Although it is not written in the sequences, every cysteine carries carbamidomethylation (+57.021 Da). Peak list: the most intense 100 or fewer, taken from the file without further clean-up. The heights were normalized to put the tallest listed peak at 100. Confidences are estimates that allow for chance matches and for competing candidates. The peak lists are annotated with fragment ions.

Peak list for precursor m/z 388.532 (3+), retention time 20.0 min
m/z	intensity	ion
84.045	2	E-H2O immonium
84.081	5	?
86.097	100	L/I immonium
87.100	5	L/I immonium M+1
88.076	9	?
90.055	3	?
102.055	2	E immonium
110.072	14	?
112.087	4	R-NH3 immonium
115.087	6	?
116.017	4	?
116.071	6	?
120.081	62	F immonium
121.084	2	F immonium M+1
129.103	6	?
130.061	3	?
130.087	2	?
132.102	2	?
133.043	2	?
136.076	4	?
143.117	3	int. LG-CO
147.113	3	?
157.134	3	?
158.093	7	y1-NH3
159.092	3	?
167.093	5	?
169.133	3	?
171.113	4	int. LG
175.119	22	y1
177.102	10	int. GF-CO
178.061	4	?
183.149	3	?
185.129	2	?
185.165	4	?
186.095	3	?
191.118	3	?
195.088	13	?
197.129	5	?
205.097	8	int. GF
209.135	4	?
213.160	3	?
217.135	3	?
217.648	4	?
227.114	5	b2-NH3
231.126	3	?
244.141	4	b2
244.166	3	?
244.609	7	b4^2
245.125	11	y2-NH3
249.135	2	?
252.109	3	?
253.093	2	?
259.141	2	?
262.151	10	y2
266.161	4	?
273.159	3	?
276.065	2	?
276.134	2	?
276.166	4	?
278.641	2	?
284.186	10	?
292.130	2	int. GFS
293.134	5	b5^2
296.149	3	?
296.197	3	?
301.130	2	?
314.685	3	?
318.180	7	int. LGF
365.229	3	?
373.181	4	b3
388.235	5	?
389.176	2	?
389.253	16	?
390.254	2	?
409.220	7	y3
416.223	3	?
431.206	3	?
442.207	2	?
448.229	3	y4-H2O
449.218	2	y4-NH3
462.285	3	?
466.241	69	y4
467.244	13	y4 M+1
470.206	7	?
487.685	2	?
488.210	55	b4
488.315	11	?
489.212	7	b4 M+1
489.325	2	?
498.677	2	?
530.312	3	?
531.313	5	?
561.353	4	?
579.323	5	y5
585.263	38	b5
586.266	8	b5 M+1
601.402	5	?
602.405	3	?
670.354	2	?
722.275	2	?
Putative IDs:
1) SREDPLGFSR	0.99
Modifications: none; Backbone bonds with an ion: 8 of 9; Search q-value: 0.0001; Source protein: Signal peptide peptidase SppA, 36K type (sppA, Q1D9H3); Protein's organism: Myxococcus xanthus

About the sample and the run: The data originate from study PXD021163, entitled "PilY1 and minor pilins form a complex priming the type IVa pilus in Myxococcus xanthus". In terms of species, the sample is from Myxococcus xanthus DK 1622. Recorded for this sample: strain: DK1622 derivative. Protein digestion was performed with trypsin. Source instrument: Q Exactive.